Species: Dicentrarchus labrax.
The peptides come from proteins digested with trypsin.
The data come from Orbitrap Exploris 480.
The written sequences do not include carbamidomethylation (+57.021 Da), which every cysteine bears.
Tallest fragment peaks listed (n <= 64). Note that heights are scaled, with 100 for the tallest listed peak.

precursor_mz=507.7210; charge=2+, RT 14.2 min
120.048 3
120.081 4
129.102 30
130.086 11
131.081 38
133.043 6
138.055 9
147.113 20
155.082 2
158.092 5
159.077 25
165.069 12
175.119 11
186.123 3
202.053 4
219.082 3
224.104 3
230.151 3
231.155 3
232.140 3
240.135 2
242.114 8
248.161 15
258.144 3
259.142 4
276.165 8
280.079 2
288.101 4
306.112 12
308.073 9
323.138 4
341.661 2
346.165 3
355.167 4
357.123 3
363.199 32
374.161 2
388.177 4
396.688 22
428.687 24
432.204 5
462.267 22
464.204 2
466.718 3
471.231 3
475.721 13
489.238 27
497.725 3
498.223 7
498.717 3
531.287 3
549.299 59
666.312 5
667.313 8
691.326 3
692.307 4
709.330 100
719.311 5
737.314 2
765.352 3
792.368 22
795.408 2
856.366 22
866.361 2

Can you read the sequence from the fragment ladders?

Taking the precursor at m/z 507.7210 with its charge of 2+, we get a neutral mass of 1013.427 Da.

Here is the y series, read from the C-terminus and starting from water plus a proton (19.018):
y1 175.119: +156.101 = R
y2 276.165: +101.046 = T
y3 363.199: +87.034 = S
y4 462.267: +99.068 = V
y5 549.299: +87.032 = S
y6 709.330: +160.031 = C(+57.02)
y7 856.366: +147.036 = M(+15.99)
Interval from the last y ion to the full peptide (MH+): 158.07 = a gap, perhaps A + S, or G + T

b ladder, starting at 1.007 for a proton, read from the N-terminus:
b2 159.077: +158.070 = a gap, perhaps A + S, or G + T
b3 306.112: +147.035 = M(+15.99)

What the steps support is <gap 158.070>M(ox)CSVSTR; they leave the rest open.

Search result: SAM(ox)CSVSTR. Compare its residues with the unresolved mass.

The gap of 158.070 is SA, calculated 158.069.
Total: 1013.427 Da calculated, 1013.427 Da from the precursor.

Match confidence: 0.99
Peak identities:
- a2, 131.081
- Imm-C(cam), 133.043
- y1-NH3, 158.092
- b2, 159.077
- y1, 175.119
- int(AM(ox)), 219.082
- b3-CH4SO, 242.114
- y2-NH3, 259.142
- y2, 276.165
- int(M(ox)C-CO), 280.079
- b3-H2O, 288.101
- b3, 306.112
- int(M(ox)C), 308.073
- y6 2+, 355.167
- y3, 363.199
- y7-CH4SO 2+, 396.688
- y7 2+, 428.687
- y8-CH4SO 2+, 432.204
- y4, 462.267
- y8 2+, 464.204
- precursor-CH4SO 2+, 475.721
- precursor-H2O 2+, 498.717
- y5-H2O, 531.287
- y5, 549.299
- y6-H2O, 691.326
- y6-NH3, 692.307
- y6, 709.330
- y7-CH4SO, 792.368
- y7, 856.366